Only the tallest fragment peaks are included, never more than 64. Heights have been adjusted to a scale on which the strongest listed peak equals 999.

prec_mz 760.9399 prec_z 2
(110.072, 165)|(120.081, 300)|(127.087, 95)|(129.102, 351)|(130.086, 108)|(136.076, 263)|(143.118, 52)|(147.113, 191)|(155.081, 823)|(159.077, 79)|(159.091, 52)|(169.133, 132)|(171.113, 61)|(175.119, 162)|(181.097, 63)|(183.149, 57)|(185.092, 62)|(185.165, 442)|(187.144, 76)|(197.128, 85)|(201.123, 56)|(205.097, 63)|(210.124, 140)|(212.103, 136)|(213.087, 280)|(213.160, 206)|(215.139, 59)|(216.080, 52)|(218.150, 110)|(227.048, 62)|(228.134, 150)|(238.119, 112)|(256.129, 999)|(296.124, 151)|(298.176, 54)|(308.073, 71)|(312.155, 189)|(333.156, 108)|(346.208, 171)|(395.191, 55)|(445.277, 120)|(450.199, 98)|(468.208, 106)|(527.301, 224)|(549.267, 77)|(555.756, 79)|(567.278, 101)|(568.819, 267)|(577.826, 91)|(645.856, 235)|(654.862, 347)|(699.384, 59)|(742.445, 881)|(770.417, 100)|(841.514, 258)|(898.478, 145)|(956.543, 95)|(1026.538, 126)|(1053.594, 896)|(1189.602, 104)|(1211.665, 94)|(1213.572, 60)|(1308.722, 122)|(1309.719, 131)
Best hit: IVPGTPDVPSIVGAAK, near certain
Modifications: none
Theoretical neutral mass: 1519.8610 Da
Precursor mass error: +2.8 ppm
Matched intensity: 74%
Bonds covered: 11 of 15
Protein match: Iron-sulfur cofactor synthesis protein (nifS, B5Y9N1)
Taxon: Coprothermobacter proteolyticus
Stretches of unproven order: I1-V2, P9-I11, G13-A14
Assigned peaks: [(256.129, "PGT internal"), (1053.594, "y11"), (742.445, "y8"), (155.081, "PG internal"), (185.165, "a2"), (129.102, "y1-H2O"), (654.862, "y14²⁺"), (213.087, "PD internal"), (568.819, "y12-H2O²⁺"), (841.514, "y9"), (645.856, "y14-H2O²⁺"), (527.301, "y11²⁺"), (213.160, "b2"), (147.113, "y1"), (312.155, "PDV internal"), (346.208, "y4"), (228.134, "VGA internal"), (169.133, "VP-CO internal"), (1309.719, "y14 13C"), (1308.722, "y14"), (445.277, "y5"), (238.119, "PGT-H2O internal"), (218.150, "y2"), (130.086, "y1-NH3"), (468.208, "PGTPD internal"), (567.278, "PGTPDV internal"), (127.087, "PG-CO internal"), (956.543, "y10"), (1211.665, "y13"), (577.826, "y12²⁺"), (197.128, "VP internal"), (159.077, "GT internal"), (185.092, "PS internal"), (201.123, "y2-NH3"), (298.176, "PSI internal")]

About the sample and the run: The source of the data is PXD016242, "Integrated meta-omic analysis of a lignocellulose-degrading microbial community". Sample conditions: organism: SEM1b microbial consortium (Ruminiclostridium thermocellum, Coprothermobacter proteolyticus, Methanothermobacter thermautotrophicus and others); material: cells from culture; medium: spruce cellulose medium; time: 23 h. Peptides were produced with trypsin as the protease. Spectra were recorded on Q Exactive using HCD fragmentation.